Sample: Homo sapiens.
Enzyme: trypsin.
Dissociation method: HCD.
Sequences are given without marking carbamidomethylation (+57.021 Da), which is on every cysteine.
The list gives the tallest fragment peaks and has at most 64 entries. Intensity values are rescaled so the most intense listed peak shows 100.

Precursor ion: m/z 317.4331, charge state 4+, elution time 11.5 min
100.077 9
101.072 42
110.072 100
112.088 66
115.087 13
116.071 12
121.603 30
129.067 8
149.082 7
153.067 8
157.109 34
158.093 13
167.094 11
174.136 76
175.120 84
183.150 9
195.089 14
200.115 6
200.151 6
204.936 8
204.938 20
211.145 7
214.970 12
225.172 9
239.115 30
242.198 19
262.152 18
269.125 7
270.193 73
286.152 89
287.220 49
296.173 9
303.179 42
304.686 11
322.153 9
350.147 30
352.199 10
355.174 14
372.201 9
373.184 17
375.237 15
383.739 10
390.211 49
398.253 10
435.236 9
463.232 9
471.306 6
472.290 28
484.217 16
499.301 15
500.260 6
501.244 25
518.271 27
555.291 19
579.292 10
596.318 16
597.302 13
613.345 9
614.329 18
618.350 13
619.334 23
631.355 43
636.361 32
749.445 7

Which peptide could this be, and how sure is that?
RLQTHLQSQR (99%)

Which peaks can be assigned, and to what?
y1 +R: 175.120
y2 +Q: 303.179
y3 +S: 390.211
y4 +Q: 518.271
y5 +L: 631.355
y7++ +TH: 435.236
b2 +RL: 270.193
b3 +Q: 398.253
b4 +T: 499.301
b5 +H: 636.361
b6 +L: 749.445
y1-H2O: 157.109
y1-NH3: 158.093
y2-NH3: 286.152
y3-H2O: 372.201
y3-NH3: 373.184
y4-H2O: 500.260
y4-NH3: 501.244
y5-H2O: 613.345
y5-NH3: 614.329
b5-H2O: 618.350
b5-NH3: 619.334
a2: 242.198
a4: 471.306
int TH: 239.115
int THL: 352.199
Q immonium: 101.072
H immonium: 110.072
R-NH3 immonium: 112.088

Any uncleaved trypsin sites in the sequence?
After R1; 1 in total.

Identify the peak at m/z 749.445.
What appears at m/z 749.445 is b6, namely the first 6 residues (RLQTHL), charge 1+.

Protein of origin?
Peregrin (BRPF1, P55201), residues 559 to 568.

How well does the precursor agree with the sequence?
The mass error is +6.3 ppm, as the calculated m/z is 317.4311.